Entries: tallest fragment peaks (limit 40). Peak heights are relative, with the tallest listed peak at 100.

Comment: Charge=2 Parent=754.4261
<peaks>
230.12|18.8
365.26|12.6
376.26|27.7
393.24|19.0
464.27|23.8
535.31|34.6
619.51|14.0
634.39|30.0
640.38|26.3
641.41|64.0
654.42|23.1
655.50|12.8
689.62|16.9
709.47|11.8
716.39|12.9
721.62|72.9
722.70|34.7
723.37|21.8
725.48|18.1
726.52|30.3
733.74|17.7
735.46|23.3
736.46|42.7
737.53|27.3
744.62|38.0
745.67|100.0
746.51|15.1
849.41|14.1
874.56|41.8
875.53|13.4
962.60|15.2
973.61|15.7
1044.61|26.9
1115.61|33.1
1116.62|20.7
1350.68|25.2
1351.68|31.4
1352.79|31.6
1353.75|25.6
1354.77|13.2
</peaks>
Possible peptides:
1) [TMT6plex]-YAAVSQLSNLGR (confidence 0.99)
Modified residues: a TMT 6/10/11-plex tag on the N-terminus | Elemental formula: C63[13C]4H111N18[15N]O20 | Calculated mass: 1506.8357 Da | Error: +1.3 ppm | Matched intensity: 37% | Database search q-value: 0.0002 | Stretches of unproven order: S5-Q6, S8-R12
Peaks accounted for: 365.26 a1 | 393.24 b1 | 464.27 b2 | 535.31 b3 | 634.39 b4 | 745.67 prec-H2O^2 | 849.41 b6 | 874.56 y8 | 875.53 y8 M+1 | 962.60 b7 | 973.61 y9 | 1044.61 y10 | 1115.61 y11 | 1116.62 y11 M+1

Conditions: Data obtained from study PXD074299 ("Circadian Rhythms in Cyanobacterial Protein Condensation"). Sample organism: Synechococcus elongatus PCC 7942 = FACHB-805. Sample details: strain: PCC 7942; time: dusk; extract: insoluble pellet fraction. The peptides result from digestion with trypsin. The measurements used Orbitrap Fusion Lumos as the mass spectrometer and CID for fragmentation. MS2 resolution: low (0.5 m/z tolerance).